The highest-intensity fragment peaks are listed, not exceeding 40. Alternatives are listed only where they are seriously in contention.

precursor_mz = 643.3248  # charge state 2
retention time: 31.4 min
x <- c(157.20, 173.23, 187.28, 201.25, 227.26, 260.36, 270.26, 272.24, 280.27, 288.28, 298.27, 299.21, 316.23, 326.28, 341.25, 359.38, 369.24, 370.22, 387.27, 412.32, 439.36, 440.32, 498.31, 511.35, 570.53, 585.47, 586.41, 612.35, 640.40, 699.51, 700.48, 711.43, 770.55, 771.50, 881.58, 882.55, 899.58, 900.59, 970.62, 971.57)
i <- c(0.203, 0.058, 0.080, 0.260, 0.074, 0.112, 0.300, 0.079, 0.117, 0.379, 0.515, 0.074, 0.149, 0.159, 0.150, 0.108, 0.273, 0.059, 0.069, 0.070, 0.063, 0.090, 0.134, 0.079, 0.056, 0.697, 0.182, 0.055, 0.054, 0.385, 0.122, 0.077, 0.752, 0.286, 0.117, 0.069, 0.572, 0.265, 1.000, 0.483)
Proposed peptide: EWAEANPEVLK
How sure: 99%
Elemental formula: C58H88N14O19 | Calculated monoisotopic mass: 1284.6350 Da | Error: +0.0 ppm | Share of listed intensity explained: 76% | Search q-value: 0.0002
Peak assignments: 260.36 y2, 288.28 a2, 298.27 b2-H2O, 316.23 b2, 341.25 y6-H2O++ or y3-H2O, 359.38 y3, 369.24 b3-H2O, 387.27 b3, 498.31 b4-H2O, 585.47 y5, 586.41 y5 M+1, 699.51 y6, 700.48 y6 M+1, 770.55 y7, 771.50 y7 M+1, 881.58 y8-H2O, 899.58 y8, 900.59 y8 M+1, 970.62 y9, 971.57 y9 M+1

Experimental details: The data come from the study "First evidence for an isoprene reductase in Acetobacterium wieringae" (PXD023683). An anaerobic enrichment culture dominated by Acetobacterium wieringae (with a minor Comamonas sp.) was grown on H2/bicarbonate with or without isoprene to find proteins involved in isoprene reduction to methylbutene. Label-free comparative metaproteomics of replicate cultures from both conditions was combined with metagenome-assembled genomes. Sample details: organism: enrichment culture (Acetobacterium wieringae and Comamonas sp.); material: cells; medium: H2/bicarbonate minimal medium; treatment: no isoprene; time: 10 days. The protease used was trypsin. These are HCD spectra acquired on Orbitrap Fusion Lumos. Fragment tolerance: 0.5 m/z.